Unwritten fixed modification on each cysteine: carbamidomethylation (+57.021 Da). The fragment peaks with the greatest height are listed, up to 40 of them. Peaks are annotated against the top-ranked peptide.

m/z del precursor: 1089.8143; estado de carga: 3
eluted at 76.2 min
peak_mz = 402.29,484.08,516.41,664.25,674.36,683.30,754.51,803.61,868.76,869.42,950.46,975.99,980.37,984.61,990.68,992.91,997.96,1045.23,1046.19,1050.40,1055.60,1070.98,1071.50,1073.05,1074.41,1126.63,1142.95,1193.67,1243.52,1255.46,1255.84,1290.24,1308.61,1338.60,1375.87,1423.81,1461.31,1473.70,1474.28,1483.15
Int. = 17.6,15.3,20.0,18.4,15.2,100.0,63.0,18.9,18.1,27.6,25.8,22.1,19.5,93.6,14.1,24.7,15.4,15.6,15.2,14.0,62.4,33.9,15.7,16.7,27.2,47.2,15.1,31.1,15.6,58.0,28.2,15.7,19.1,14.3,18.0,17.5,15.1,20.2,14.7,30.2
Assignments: [(402.29, "y4+"), (683.30, "y7+ +PLA"), (754.51, "y8+ +A"), (869.42, "y9+ +D"), (984.61, "y10+ +D"), (1055.60, "y11+ +A"), (1126.63, "y12+ +A"), (1255.46, "y13+ +E"), (980.37, "y20++"), (1070.98, "y32+++"), (484.08, "b5+"), (950.46, "b9+"), (1193.67, "b12+ +TAA"), (1308.61, "b13+ +D"), (1423.81, "b14+ +D"), (1071.50, "b21++"), (1142.95, "b23++ +AA"), (1483.15, "b30++"), (997.96, "b20-H2O++"), (1474.28, "b30-H2O++")]
Top candidate: GAPEEEHSLTAADDSSSNDVEAADDAPLAVGAR
Assignment confidence: high
PTMs: none | Chemical formula: C132H207N39O58 | Backbone bonds with an ion: 15 of 32 | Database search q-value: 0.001 | Protein: Glycoside hydrolase family 5 domain-containing protein (AB1Y20_014107, A0AB34IHK5) | Protein positions: 536-568 | Precursor neutral mass: 3266.421 Da | Order not shown by the fragments: A2-E5, E6-L9, T10-A12, S15-V20, P27-A29, G31-R33

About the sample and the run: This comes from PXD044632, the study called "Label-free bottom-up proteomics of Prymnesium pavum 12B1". The sample derives from Prymnesium parvum. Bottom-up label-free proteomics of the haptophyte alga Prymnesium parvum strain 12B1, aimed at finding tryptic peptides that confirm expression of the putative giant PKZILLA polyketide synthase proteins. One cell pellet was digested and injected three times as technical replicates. Sample details: strain: 12B1; material: lyophilized cell pellet; extract: tryptic peptides (urea/SDS lysate). Digest: trypsin. Setup: Orbitrap Fusion, CID. MS2 resolution: low (0.5 m/z tolerance).